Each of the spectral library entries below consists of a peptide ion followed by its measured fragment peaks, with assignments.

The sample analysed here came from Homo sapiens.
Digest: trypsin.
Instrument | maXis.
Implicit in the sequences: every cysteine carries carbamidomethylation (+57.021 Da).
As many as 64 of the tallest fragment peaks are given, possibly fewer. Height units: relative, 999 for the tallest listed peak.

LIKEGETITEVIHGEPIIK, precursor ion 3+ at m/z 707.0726
399.154 Th, 15
466.302 Th, 11 b4-H2O
470.333 Th, 35 y4
484.316 Th, 41 b4
494.231 Th, 14
530.257 Th, 12
541.314 Th, 11
556.234 Th, 11
599.358 Th, 11
613.318 Th, 10
618.353 Th, 21 y11++
656.400 Th, 94 y6
670.383 Th, 30 b6
695.389 Th, 12
709.754 Th, 11
725.420 Th, 31 y13++
732.409 Th, 16 b13++
771.414 Th, 12 b7
793.458 Th, 139 y7
825.948 Th, 10
882.969 Th, 57 y16++
885.513 Th, 16
889.432 Th, 15
906.546 Th, 49 y8
965.473 Th, 19
977.516 Th, 12
987.051 Th, 15 b18++
987.505 Th, 13
1005.619 Th, 48 y9
1096.591 Th, 17 b10-H2O
1100.583 Th, 16
1109.552 Th, 10
1114.610 Th, 54 b10
1134.657 Th, 44 y10
1213.679 Th, 39 b11
1235.721 Th, 13 y11
1293.674 Th, 20
1295.672 Th, 10
1348.802 Th, 31 y12
1417.155 Th, 12
1423.719 Th, 23
1519.743 Th, 10
1618.862 Th, 11 y15-NH3
1632.845 Th, 25 b15-NH3
1635.900 Th, 186 y15
1649.885 Th, 37 b15
1746.933 Th, 48 b16
1765.938 Th, 73
1831.999 Th, 14
1861.005 Th, 55
1876.000 Th, 75 y17-NH3
1893.027 Th, 999 y17
1946.097 Th, 23
2006.099 Th, 122 y18
2101.182 Th, 48
2119.205 Th, 590 parent
Posterior probability: 0.99